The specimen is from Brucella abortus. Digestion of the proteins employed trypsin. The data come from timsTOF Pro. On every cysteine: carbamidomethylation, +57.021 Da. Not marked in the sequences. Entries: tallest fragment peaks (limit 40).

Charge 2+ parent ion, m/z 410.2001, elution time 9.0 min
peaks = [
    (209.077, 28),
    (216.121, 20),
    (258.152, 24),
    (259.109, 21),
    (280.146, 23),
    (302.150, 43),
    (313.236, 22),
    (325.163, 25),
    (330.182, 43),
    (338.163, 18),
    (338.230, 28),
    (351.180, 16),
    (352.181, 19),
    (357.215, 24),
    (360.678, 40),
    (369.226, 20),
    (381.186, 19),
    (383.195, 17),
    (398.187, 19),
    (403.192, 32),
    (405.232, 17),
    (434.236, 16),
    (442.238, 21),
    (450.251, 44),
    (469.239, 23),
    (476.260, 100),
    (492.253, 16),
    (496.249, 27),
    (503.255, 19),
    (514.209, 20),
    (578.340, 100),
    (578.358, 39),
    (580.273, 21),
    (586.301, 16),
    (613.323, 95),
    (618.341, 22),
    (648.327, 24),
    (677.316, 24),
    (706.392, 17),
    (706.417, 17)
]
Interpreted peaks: [(351.180, "b4"), (476.260, "y4-CH4SO"), (613.323, "y5-CH4SO"), (677.316, "y5")]
Putative IDs: {"AAHAFM[Oxidation]R": 0.90}
Modified residues: oxidation on M6
Formula: C35H54N12O9S
Mass error: -0.1 ppm
Matched intensity: 20%
Backbone bonds with an ion: 2 of 6
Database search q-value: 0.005
Taxon: Brucella abortus
Observed mass: 818.386 Da
Stretches of unproven order: H3-A4, F5-R7